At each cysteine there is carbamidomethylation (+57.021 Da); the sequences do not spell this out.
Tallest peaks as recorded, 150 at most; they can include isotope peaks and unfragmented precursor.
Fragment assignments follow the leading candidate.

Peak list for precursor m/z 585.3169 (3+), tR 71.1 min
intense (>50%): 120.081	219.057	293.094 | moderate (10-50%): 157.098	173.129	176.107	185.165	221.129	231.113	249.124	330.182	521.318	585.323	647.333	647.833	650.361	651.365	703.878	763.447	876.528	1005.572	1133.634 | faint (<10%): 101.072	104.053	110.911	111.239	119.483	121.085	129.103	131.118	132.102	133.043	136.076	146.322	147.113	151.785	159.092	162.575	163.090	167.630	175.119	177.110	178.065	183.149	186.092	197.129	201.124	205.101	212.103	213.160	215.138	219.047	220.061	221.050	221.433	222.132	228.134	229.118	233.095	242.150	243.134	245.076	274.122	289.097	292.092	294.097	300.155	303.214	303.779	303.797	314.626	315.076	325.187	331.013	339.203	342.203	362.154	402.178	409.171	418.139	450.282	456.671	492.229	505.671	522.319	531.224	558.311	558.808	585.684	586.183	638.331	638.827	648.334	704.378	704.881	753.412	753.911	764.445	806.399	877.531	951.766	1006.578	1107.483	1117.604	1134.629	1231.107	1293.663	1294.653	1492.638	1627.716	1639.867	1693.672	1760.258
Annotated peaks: nothing assigned
Peptide call: no peptide assigned

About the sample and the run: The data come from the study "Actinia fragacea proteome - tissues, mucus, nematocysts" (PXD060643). The sample derives from Actinia fragacea. Experimental condition: extract: SDT buffer protein extract, trypsin digest. Proteins were cut into peptides with trypsin. Instrument: Q Exactive HF; fragmentation: HCD.